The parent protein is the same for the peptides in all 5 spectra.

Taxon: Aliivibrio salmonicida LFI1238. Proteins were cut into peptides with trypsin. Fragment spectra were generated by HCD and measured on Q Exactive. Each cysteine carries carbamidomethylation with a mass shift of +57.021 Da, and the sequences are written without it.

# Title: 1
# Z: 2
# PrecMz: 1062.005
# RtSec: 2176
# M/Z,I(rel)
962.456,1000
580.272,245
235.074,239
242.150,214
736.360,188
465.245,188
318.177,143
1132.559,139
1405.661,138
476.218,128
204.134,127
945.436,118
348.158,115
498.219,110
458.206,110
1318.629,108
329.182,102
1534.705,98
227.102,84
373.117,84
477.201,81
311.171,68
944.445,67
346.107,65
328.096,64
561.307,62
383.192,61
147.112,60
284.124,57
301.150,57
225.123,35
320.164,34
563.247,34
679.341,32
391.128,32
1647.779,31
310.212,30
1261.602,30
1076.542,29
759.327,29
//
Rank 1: LQSM[Oxidation]IESGEGLPEGVDFNGK
Conf.: 0.99
Explained peaks: 147.112 y1, 204.134 y2, 225.123 b2-NH3, 227.102 int PE, 235.074 int SM[Oxidation], 242.150 b2, 284.124 int PEG, 301.150 y3-NH3, 311.171 b3-H2O, 318.177 y3, 329.182 b3, 348.158 int SM[Oxidation]I, 383.192 int PEGV, 458.206 b4-H2O, 465.245 y4, 476.218 b4, 477.201 int SM[Oxidation]IE, 498.219 int PEGVD, 563.247 y5-NH3, 580.272 y5, 679.341 y6, 736.360 y7, 944.445 y9-H2O, 945.436 y9-NH3, 962.456 y9, 1132.559 y11, 1261.602 y12, 1318.629 y13, 1405.661 y14, 1534.705 y15, 1647.779 y16

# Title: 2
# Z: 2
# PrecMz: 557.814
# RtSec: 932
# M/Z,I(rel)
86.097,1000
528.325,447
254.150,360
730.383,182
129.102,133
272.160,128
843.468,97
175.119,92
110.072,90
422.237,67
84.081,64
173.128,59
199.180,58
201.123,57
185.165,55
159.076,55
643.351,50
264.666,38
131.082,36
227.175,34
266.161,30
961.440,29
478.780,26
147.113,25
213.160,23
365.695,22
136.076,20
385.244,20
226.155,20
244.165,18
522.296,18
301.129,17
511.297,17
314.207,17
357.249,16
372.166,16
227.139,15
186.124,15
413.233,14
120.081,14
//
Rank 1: ASILSDPAGKR
Conf.: 0.99
Explained peaks: 84.081 immonium K-NH3, 86.097 immonium L/I, 131.082 a2, 159.076 b2, 173.128 int SI-CO, 175.119 y1, 186.124 int GK, 199.180 int IL-CO, 201.123 int SI, 227.175 int IL, 244.165 a3, 254.150 b3-H2O, 264.666 y5++, 272.160 b3, 314.207 int SIL, 357.249 a4, 365.695 y7++, 385.244 b4, 413.233 y8-H2O++, 422.237 y8++, 478.780 y9++, 511.297 y5-NH3, 522.296 y10++, 528.325 y5, 643.351 y6, 730.383 y7, 843.468 y8

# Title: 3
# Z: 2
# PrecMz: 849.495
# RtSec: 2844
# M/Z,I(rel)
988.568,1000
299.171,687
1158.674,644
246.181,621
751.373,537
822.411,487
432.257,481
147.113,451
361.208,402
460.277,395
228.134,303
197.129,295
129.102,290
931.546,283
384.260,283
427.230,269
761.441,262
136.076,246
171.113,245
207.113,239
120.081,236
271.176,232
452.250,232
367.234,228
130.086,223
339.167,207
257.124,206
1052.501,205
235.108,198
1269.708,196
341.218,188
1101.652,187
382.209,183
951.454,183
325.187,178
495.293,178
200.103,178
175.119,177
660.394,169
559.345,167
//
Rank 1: LGIGAQGLGGLTTVVDVK
Conf.: 0.99
Explained peaks: 129.102 y1-H2O, 130.086 y1-NH3, 147.113 y1, 171.113 b2, 200.103 int AQ, 228.134 int GIG, 246.181 y2, 257.124 int GAQ, 299.171 int QGL, 341.218 b4, 361.208 y3, 460.277 y4, 559.345 y5, 660.394 y6, 761.441 y7, 931.546 y9, 988.568 y10, 1101.652 y11, 1158.674 y12, 1269.708 y13-NH3

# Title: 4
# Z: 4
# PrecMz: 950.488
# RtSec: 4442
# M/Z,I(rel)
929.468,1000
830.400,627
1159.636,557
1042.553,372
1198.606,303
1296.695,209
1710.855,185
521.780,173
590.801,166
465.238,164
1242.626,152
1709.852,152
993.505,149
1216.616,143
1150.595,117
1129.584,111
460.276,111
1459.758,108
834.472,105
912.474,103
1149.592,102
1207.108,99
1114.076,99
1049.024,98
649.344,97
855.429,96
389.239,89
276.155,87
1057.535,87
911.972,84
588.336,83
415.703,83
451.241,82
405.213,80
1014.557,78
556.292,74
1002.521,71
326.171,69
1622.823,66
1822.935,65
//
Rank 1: TTIRNEDVISSVADALQYISYYHPLDFVQALEK
Conf.: 0.99
Explained peaks: 276.155 y2, 326.171 int PLD, 389.239 y3, 405.213 int LQY, 415.703 b7++, 460.276 y4, 465.238 b8++, 521.780 b9++, 556.292 b10-H2O++, 588.336 y5, 649.344 b12-H2O++, 830.400 b7, 834.472 y7, 855.429 y14++, 911.972 y15++, 912.474 y15++ iso1, 929.468 b8, 993.505 y16++, 1014.557 a9, 1042.553 b9, 1049.024 y17-NH3++, 1057.535 y17++, 1114.076 y18++, 1129.584 b10, 1149.592 y19++, 1159.636 y10, 1198.606 b11-H2O, 1207.108 y20++, 1216.616 b11, 1242.626 y21++, 1296.695 y11, 1459.758 y12, 1622.823 y13, 1709.852 y14, 1710.855 y14 iso1, 1822.935 y15

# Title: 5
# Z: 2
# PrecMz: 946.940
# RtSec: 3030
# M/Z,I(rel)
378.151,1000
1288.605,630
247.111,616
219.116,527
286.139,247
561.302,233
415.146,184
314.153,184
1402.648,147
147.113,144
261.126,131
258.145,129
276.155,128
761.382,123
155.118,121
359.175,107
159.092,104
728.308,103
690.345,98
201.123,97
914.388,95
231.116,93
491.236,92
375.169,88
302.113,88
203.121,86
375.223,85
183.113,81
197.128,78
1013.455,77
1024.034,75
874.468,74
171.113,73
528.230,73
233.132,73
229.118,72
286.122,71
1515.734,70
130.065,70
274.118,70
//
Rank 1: M[Oxidation]VMLNPSDDIAEWVEK
Conf.: 0.85
Other possibilities: MVM[Oxidation]LNPSDDIAEWVEK (prob. 0.15)
Positional isomers that this scan does not fully resolve.
Explained peaks for the leading candidate: 147.113 y1, 159.092 immonium W, 183.113 b2-CH4SO, 201.123 int DI-CO, 203.121 int VM-CO, 219.116 a2, 229.118 int DI, 231.116 int VM, 247.111 b2, 258.145 y2-H2O, 276.155 y2, 314.153 b3-CH4SO, 359.175 int MLN, 375.223 y3, 378.151 b3, 415.146 int PSDD, 491.236 b4, 528.230 int PSDDI, 561.302 y4, 690.345 y5, 761.382 y6, 874.468 y7, 1288.605 y11, 1402.648 y12, 1515.734 y13

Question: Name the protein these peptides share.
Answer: Fumarate hydratase class I (VSAL_I1347, B6EKE8).

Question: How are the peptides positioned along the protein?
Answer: TTIRNEDVISSVADALQYISYYHPLDFVQALEK (14-46), ASILSDPAGKR (123-133), MVMLNPSDDIAEWVEK (171-186), LGIGAQGLGGLTTVVDVK (252-269), LQSMIESGEGLPEGVDFNGK (364-383).

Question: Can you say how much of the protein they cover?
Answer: 98/514 residues (19%).